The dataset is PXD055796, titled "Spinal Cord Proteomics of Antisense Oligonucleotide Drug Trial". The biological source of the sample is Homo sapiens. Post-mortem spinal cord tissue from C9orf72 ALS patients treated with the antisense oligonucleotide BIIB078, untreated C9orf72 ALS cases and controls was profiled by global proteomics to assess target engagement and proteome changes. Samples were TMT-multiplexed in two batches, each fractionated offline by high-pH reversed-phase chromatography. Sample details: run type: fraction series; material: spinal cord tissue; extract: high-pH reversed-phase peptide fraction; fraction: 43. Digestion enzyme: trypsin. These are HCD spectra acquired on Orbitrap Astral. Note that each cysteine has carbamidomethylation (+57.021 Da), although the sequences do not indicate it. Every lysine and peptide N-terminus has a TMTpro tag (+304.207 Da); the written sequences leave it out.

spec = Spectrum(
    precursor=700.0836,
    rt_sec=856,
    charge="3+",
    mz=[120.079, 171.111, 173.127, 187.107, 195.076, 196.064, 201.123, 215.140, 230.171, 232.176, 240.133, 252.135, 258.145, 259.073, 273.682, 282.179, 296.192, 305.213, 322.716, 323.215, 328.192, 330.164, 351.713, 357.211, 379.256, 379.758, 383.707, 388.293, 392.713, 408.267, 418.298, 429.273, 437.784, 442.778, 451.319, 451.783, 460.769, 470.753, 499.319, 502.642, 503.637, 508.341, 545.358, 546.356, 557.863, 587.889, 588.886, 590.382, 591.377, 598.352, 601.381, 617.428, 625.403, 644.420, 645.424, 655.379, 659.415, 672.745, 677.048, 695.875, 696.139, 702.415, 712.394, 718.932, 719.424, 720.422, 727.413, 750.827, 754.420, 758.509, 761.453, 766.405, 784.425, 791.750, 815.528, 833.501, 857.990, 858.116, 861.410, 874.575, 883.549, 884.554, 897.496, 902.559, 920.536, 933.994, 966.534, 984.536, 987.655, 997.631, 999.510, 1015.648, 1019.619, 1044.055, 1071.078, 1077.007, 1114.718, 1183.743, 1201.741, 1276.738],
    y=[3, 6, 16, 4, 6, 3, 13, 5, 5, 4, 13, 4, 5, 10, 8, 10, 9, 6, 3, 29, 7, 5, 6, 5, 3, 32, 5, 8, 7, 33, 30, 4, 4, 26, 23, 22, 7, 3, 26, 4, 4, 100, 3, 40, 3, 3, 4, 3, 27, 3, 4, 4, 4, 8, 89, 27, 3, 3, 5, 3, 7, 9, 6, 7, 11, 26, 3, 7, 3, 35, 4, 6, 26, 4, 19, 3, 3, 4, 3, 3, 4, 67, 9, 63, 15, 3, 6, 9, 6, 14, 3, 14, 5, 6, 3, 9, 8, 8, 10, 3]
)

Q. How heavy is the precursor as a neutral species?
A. The value is 2097.229 Da, the product of (m/z − 1.00728) and 3.

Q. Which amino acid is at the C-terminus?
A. Lysine, i.e. K.

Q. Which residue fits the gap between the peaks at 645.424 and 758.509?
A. Observed 113.085, residue mass 113.084, matched to leucine or isoleucine (L/I).

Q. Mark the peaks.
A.
508.341,y2
645.424,b3
884.554,b6-H2O
902.559,b6
546.356,b2
758.509,b4
418.298,b1
591.377,y3-CH4SO
655.379,y3
784.425,y4
720.422,y4-CH4SO
451.319,y1
815.528,b5
173.127,internal SL-CO
920.536,y6-CH4SO
1015.648,b7
997.631,b7-H2O
240.133,internal LGS-H2O
201.123,internal SL
1201.741,b9
897.496,y5
984.536,y6
296.192,y3-CH4SO²⁺
1183.743,b9-H2O
1114.718,b8
328.192,y3²⁺
392.713,y4²⁺
305.213,whole tag
966.534,y6-H2O
987.655,a7
766.405,y4-H2O
171.111,internal LG
357.211,internal VLGS
330.164,internal SLE
258.145,internal LGS
383.707,y4-H2O²⁺
617.428,a3
187.107,internal VS
833.501,y5-CH4SO
1276.738,y10-CH4SO
727.413,y11²⁺

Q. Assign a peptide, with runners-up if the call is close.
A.
1. IQVLGSLVSLEM[Oxidation]GK, 99%